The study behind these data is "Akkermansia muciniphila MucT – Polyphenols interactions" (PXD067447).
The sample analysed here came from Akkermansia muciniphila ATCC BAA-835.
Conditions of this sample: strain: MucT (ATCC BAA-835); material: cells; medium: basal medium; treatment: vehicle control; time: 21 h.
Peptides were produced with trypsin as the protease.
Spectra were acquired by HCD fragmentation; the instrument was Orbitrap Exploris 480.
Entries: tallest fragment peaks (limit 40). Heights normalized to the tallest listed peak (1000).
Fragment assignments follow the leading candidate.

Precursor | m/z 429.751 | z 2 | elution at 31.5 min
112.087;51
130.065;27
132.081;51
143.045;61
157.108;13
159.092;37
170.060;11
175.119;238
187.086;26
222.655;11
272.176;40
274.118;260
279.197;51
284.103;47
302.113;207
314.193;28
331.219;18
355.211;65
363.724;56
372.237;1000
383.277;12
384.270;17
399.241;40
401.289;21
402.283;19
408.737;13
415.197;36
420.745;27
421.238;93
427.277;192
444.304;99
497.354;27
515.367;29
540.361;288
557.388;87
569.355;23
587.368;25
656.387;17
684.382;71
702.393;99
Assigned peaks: nothing assigned
Best match: not identified